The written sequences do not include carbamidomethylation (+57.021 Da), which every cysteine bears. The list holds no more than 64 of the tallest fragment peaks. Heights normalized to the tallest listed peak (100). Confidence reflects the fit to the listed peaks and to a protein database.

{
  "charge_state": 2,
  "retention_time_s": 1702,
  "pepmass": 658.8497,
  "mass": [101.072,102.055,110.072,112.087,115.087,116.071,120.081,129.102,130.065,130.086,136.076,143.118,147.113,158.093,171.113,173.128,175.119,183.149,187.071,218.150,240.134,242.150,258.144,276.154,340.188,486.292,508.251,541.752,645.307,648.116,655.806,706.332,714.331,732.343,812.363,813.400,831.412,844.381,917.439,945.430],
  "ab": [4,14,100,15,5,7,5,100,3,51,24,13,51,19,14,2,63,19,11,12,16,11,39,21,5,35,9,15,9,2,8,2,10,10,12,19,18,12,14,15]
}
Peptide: GLAEHHSVPIEK (confidence 99%)
Mods: none
Formula: C58H93N17O18
Calculated monoisotopic mass: 1315.6884 Da
Precursor mass error: -2.7 ppm
Explained intensity: 65%
Bond coverage: 8 of 11
Source protein: Long chain base biosynthesis protein 1 (LCB1, Q94IB8)
Taxon: Arabidopsis thaliana
Neutral mass: 1315.685 Da
Residues whose order the peaks leave open: G1-L2, E4-H5, P9-I10
Annotation: 129.102 [y1-H2O] | 110.072 [imm(H)] | 130.086 [y1-NH3] | 147.113 [y1] | 258.144 [y2-H2O] | 486.292 [y4] | 276.154 [y2] | 813.400 [b8-H2O] | 831.412 [b8] | 171.113 [b2] | 102.055 [imm(E)] | 143.118 [a2] | 242.150 [b3] | 714.331 [b7-H2O] | 732.343 [b7] | 508.251 [b5] | 645.307 [b6] | 340.188 [int(PIE)]

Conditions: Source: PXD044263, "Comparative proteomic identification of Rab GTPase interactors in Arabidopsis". Material from Arabidopsis thaliana was analysed. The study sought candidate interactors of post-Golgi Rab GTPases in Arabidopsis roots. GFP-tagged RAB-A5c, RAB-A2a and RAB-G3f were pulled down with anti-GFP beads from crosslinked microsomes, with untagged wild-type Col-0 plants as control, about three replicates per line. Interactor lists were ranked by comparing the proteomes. Conditions of this sample: strain: Col-0; material: roots; treatment: naphthyl acetic acid; dose: 5 µM; time: 3 days after treatment (17 days growth); medium: 0.3x Murashige and Skoog, 1% sucrose, liquid; extract: anti-GFP co-immunoprecipitation of crosslinked microsomes. The proteins were cleaved with trypsin. The experiment used Q Exactive as its mass spectrometer.